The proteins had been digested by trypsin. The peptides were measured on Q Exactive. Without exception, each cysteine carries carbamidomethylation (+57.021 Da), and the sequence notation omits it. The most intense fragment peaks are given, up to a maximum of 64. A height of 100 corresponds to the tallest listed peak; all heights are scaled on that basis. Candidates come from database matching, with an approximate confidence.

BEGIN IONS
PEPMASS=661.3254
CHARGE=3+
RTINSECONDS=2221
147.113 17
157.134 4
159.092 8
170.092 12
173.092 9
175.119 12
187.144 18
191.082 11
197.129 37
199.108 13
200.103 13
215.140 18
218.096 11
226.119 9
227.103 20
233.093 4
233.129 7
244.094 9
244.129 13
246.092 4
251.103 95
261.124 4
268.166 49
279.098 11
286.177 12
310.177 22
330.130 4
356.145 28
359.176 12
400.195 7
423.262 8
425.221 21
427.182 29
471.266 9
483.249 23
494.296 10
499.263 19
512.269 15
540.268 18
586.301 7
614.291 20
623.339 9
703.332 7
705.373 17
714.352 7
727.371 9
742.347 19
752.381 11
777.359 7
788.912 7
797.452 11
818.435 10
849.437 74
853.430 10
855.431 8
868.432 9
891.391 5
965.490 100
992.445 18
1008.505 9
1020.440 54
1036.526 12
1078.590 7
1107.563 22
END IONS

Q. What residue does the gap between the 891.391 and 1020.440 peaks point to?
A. Subtraction gives 129.049, which matches the residue mass of glutamate (E) (129.043).

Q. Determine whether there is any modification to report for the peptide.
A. No, nothing to report.

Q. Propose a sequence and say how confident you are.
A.
  DYQDVRNEIPEEALYK (0.99)

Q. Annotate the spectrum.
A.
  147.11 y1
  310.18 y2
  423.26 y3
  494.30 y4
  623.34 y5
  752.38 y6
  849.44 y7
  425.22 y7++
  279.10 b2
  777.36 b6
  891.39 b7
  1020.44 b8
  251.10 a2
  992.45 a8
  330.13 EEA internal
  356.15 PEE internal
  400.20 RNE internal
  427.18 PEEA internal
  499.26 QDVR internal
  540.27 PEEAL internal
  703.33 PEEALY internal

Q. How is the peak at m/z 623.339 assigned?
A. Identity of m/z 623.339: y5 - the last 5 residues (EALYK), charge 1+.

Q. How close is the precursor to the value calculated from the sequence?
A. That is an error of +5.8 ppm, since the calculated m/z is 661.3216.

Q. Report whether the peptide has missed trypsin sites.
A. 1, C-terminal to R6.